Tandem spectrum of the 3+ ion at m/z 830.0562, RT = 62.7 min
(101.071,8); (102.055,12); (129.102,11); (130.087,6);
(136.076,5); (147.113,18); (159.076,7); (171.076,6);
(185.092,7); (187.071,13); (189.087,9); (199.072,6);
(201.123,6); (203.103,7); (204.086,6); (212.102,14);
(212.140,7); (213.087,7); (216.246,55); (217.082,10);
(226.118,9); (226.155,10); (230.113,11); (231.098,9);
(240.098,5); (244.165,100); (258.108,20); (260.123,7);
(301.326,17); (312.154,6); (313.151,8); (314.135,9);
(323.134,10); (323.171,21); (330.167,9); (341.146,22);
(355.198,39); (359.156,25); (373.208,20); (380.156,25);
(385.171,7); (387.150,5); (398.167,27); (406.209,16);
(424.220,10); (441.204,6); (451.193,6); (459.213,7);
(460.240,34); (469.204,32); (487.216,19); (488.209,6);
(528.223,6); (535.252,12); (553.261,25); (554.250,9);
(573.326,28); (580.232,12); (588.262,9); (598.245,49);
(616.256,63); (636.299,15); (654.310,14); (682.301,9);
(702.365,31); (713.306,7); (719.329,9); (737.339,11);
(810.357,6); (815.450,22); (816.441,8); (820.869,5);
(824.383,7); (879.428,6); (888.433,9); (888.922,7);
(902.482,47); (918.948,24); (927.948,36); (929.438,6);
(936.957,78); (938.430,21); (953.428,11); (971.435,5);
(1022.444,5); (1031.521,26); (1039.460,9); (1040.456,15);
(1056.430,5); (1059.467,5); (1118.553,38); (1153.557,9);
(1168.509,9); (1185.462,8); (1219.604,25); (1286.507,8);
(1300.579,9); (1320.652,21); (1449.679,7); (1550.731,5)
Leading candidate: EGATGAEPPQTETTSESLELSEPK
ID confidence: confident
Competing matches: -
Modified residues: none
Explained intensity: 74%
Taxon: Mus musculus
Precursor neutral mass: 2487.147 Da
Matched peaks:
147.113: y1
244.165: y2
373.208: y3
460.240: y4
573.326: y5
702.365: y6
815.450: y7
902.482: y8
1031.521: y9
1118.553: y10
1219.604: y11
1320.652: y12
1449.679: y13
1550.731: y14
888.433: y16++
936.957: y17++
187.071: b2
258.108: b3
359.156: b4
487.216: b6
616.256: b7
713.306: b8
810.357: b9
938.430: b10
1039.460: b11
1168.509: b12
129.102: y1-H2O
130.087: y1-NH3
226.155: y2-H2O
355.198: y3-H2O
879.428: y16-H2O++
927.948: y17-H2O++
240.098: b3-H2O
341.146: b4-H2O
398.167: b5-H2O
469.204: b6-H2O
598.245: b7-H2O
1022.444: b11-NH3
102.055: a1
159.076: a2
230.113: a3
588.262: a7
824.383: parent-NH3+++
171.076: int. TS-H2O
185.092: int. TT-H2O
189.087: int. TS
199.072: int. SE-H2O
201.123: int. SL
203.103: int. TT
213.087: int. TE-H2O
217.082: int. SE
226.118: int. PQ
231.098: int. TE
312.154: int. ESL-H2O
314.135: int. SEP
323.171: int. PPQ
330.167: int. ESL
424.220: int. PPQT
553.261: int. PPQTE
654.310: int. PPQTET
101.071: immonium Q

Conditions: The specimen is from Mus musculus. The sample: strain: C57BL/10J; extract: SDS lysate, MED FASP LysC and trypsin digest. Proteolytic enzyme: trypsin. Acquired on Q Exactive HF with HCD.